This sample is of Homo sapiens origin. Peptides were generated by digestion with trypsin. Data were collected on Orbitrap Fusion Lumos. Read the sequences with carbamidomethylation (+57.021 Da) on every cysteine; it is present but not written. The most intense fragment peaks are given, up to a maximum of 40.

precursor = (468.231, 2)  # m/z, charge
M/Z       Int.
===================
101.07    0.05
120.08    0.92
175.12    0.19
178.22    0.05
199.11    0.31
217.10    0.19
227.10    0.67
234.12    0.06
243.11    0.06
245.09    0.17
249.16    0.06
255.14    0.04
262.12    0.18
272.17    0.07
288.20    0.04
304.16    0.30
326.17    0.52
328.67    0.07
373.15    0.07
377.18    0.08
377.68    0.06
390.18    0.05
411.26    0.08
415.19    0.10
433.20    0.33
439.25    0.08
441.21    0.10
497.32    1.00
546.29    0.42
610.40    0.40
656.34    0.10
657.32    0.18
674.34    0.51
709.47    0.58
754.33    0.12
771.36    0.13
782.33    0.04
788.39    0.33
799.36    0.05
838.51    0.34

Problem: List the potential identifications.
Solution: FNQLEER, confident

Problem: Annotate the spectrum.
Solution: {"101.07": "Q immonium", "120.08": "F immonium", "175.12": "y(1)", "234.12": "a(2)", "243.11": "NQ internal", "245.09": "b(2)-NH3", "262.12": "b(2)", "304.16": "y(2)", "328.67": "y(5)-H2O++", "373.15": "b(3)-NH3", "390.18": "b(3)", "415.19": "y(3)-H2O", "433.20": "y(3)", "546.29": "y(4)", "656.34": "y(5)-H2O", "657.32": "y(5)-NH3", "674.34": "y(5)", "771.36": "y(6)-NH3", "788.39": "y(6)"}

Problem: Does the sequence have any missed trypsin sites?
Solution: Missed sites: 0.